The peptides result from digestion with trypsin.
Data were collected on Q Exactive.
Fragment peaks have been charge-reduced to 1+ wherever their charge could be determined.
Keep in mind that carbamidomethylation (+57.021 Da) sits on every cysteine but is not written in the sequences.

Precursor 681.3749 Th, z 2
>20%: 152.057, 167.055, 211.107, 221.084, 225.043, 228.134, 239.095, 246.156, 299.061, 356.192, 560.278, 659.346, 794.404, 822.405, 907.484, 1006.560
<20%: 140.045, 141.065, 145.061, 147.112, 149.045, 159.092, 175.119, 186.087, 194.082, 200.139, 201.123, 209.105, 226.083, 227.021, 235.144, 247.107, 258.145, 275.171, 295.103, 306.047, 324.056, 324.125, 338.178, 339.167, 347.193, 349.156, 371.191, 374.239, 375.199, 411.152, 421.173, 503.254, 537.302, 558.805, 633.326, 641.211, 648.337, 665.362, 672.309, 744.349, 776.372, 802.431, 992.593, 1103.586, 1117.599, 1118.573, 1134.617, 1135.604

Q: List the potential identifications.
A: VQQVLEQYVQK
Assignment confidence: very strong

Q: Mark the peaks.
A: 147.11: y1, 200.14: a2, 211.11: b2-NH3, 228.13: b2, 258.15: y2-NH3, 275.17: y2, 338.18: b3-H2O, 339.17: b3-NH3, 356.19: b3, 371.19: int. LEQ, 374.24: y3, 421.17: int. EQY, 537.30: y4, 558.81: y9-H2O^2, 648.34: y5-NH3, 665.36: y5, 794.40: y6, 907.48: y7, 1006.56: y8, 1134.62: y9

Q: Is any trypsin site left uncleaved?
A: No, none.

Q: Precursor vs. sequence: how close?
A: The calculated m/z comes out at 681.3748, for an error of +0.1 ppm.